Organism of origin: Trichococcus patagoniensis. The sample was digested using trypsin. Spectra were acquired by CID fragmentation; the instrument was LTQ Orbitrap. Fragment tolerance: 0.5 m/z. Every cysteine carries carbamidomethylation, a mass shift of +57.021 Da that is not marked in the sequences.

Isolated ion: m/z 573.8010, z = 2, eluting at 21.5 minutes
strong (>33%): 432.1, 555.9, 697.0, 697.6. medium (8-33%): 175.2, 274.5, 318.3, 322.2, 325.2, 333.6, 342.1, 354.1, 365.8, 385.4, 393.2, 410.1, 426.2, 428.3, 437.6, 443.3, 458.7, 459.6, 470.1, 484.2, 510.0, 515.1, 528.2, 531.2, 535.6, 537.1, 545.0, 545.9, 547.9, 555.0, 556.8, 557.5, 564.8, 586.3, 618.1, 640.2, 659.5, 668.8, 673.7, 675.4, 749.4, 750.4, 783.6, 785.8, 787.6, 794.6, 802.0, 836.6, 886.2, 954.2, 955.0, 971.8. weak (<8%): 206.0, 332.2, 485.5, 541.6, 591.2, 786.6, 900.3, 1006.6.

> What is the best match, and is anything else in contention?
EMVQNISAVR
Confidence: secure
Alternatives: none

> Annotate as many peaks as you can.
175.2 [y1] | 432.1 [y4] | 659.5 [y6] | 886.2 [y8] | 528.2 [y5-NH3] | 342.1 [b3-H2O] | 470.1 [b4-H2O] | 332.2 [a3] | 564.8 [p-H2O++]

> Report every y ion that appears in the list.
y1, y4, y6 and y8.

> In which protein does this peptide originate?
Glucose-6-phosphate 1-dehydrogenase (zwf, A0A2T5ILC9), residues 184 to 193.

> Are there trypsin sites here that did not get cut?
None present.

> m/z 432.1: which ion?
The identity of the m/z 432.1 peak is y4: the last 4 residues (SAVR), charge 1+.